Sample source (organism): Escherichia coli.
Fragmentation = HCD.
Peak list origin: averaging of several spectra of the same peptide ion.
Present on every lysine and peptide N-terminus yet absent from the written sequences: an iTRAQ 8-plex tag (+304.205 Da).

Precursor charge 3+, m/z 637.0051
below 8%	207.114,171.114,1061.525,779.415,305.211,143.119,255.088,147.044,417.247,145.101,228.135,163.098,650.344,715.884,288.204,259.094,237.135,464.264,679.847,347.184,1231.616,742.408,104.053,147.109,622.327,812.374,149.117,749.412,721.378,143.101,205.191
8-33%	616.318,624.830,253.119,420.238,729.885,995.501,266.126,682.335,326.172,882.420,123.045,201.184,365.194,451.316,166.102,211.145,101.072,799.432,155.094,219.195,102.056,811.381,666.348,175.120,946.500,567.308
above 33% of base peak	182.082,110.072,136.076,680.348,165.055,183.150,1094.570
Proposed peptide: DFN(+0.98)EALVHQVVVAY
Conf.: almost certain, 99%
Modifications: deamidation on N3
Chemical formula: C81[13C]7H133N20[15N]O26
Monoisotopic mass: 1907.9936 Da
Share of listed intensity explained: 65%
Cleavages seen: 13 of 13
From protein: Large ribosomal subunit protein uL4 (rplD, P60723)
Taxon: Escherichia coli
Order not fixed by the main ion series: none
Peaks accounted for:
- Q immonium, 101.072
- E immonium, 102.056
- H immonium, 110.072
- Y immonium, 136.076
- int(VA-CO), 143.119
- int(VA), 171.114
- y1, 182.082
- int(QV), 228.135
- int(VH), 237.135
- y2, 253.119
- int(HQ), 266.126
- cleaved tag, 305.211
- int(VHQ), 365.194
- b1, 420.238
- int(VHQV), 464.264
- b2, 567.308
- b8 2+, 616.318
- b9 2+, 680.348
- b3, 682.335
- b10-NH3 2+, 721.378
- b10 2+, 729.885
- b11 2+, 779.415
- b4, 811.381
- b4 isotope, 812.374
- b5, 882.420
- b6, 995.501
- b7, 1094.570
- b8, 1231.616